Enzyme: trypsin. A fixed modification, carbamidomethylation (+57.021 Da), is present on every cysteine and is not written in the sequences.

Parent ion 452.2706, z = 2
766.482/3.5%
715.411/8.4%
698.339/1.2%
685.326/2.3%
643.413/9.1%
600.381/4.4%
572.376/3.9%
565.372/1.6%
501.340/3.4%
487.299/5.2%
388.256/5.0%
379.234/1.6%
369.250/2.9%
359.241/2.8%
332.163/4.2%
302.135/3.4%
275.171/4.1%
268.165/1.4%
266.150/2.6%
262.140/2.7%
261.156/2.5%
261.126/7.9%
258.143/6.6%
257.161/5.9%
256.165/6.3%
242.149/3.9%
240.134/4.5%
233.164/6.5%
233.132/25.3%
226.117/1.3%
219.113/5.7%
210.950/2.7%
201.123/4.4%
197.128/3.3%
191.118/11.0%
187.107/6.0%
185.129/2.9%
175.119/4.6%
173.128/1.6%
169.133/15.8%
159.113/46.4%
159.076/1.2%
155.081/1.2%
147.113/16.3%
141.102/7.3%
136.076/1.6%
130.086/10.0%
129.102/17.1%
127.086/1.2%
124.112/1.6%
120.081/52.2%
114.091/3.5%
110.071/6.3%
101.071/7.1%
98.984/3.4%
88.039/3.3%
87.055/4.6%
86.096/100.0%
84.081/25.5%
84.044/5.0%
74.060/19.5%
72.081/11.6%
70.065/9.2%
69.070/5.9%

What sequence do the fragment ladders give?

The neutral mass of the precursor (m/z 452.2706, 2+) is 902.527 Da.

Stepping through the y ions from the C-terminus, beginning from water plus a proton (19.018):
y1 147.113: +128.095 = K
y2 275.171: +128.058 = Q
y3 388.256: +113.085 = L/I
y4 501.340: +113.084 = L/I
y5 572.376: +71.036 = A
y6 643.413: +71.037 = A
Going from the last y ion to the whole peptide (MH+): 260.12 = a gap that could be L/I + M(+15.99), or P + Y

The b ladder begins at 1.007 (a proton) and is read from the N-terminus:
b2 261.126: +260.119 = a gap that could be L/I + M(+15.99), or P + Y
b3 332.163: +71.037 = A

That gives <gap 260.119>AALLQK; these steps do not settle the rest. Mass does not tell L from I, so L stands for either.

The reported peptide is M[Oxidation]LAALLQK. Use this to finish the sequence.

- M[Oxidation]L: calculated 260.119, observed 260.119
Whole peptide: calculated 902.526 Da, measured 902.527.

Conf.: near certain
Marked peaks:
86.096  Imm-L/I
84.081  Imm-K-NH3
233.132  a2
129.102  y1-H2O
147.113  y1
130.086  y1-NH3
643.413  y6
261.126  b2
101.071  Imm-Q
258.143  y2-NH3
256.165  int. LAA
257.161  y2-H2O
84.044  Imm-Q-NH3
388.256  y3
332.163  b3
275.171  y2
572.376  y5
501.340  y4
197.128  b2-CH4SO
369.250  int. LAAL
565.372  b6-CH4SO
268.165  b3-CH4SO